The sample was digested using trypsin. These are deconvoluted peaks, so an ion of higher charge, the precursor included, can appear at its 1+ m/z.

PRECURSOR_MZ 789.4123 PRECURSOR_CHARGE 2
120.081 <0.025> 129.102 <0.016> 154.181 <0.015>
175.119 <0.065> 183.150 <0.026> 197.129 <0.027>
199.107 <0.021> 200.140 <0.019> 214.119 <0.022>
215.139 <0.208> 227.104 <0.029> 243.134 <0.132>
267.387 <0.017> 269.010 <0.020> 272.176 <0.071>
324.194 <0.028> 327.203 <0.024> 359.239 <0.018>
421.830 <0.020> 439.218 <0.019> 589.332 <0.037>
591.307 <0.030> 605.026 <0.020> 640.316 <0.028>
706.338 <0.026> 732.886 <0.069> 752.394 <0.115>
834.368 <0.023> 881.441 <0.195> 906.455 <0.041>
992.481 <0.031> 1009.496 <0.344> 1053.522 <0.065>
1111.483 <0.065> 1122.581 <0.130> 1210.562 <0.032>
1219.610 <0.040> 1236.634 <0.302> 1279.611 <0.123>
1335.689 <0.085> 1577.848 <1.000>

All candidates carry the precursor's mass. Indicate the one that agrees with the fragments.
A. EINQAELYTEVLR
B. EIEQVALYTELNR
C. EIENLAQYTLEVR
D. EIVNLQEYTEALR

D (EIVNLQEYTEALR). The matched b and y ions number 3 for A, 3 for B, 3 for C and 10 for D.

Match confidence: very high
Labelled peaks:
- y8, 1009.496
- y10, 1236.634
- a2, 215.139
- y7, 881.441
- b2, 243.134
- y9, 1122.581
- y6, 752.394
- y11, 1335.689
- y1, 175.119
- y5, 589.332
- b3-H2O, 324.194
- IVN internal, 327.203
- VN internal, 214.119
- b4-NH3, 439.218
- y3, 359.239